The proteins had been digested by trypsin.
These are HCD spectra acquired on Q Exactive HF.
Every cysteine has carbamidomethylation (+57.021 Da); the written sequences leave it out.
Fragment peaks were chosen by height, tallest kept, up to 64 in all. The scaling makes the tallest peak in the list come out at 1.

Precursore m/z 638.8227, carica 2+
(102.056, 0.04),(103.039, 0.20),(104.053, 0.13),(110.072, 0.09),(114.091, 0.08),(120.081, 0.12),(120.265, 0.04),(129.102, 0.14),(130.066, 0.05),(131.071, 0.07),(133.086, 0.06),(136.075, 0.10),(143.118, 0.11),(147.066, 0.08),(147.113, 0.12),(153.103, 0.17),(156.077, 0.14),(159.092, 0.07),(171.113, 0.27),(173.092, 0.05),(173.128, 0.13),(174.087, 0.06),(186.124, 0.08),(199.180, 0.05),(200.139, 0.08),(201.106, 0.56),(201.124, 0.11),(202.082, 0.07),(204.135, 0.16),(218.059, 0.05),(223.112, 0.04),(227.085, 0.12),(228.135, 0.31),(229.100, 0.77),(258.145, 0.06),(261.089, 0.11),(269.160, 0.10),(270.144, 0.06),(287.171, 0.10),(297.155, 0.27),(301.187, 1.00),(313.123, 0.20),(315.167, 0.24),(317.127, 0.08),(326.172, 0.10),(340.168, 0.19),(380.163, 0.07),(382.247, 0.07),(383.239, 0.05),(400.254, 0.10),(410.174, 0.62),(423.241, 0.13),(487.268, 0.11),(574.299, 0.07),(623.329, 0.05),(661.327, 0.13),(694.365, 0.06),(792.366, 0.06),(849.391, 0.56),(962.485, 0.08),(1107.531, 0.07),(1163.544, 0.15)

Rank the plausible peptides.
LGGSIGMSSWPGK
Posterior probability: 0.99

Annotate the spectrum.
147.113 y1, 204.135 y2, 301.187 y3, 487.268 y4, 574.299 y5, 661.327 y6, 792.366 y7, 849.391 y8, 962.485 y9, 1163.544 y12, 171.113 b2, 228.135 b3, 315.167 b4, 129.102 y1-H2O, 186.124 y2-H2O, 153.103 b2-H2O, 297.155 b4-H2O, 143.118 a2, 200.139 a3, 287.171 a4, 173.128 internal SI-CO, 201.124 internal SI, 202.082 internal GGS, 258.145 internal GSI, 104.053 immonium M, 159.092 immonium W

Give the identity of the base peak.
m/z 301.187 is due to y3, that is, the last 3 residues (PGK), charge 1+.

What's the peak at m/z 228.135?
The peak at m/z 228.135 is the ion b3, which here means the first 3 residues (LGG), charge 1+.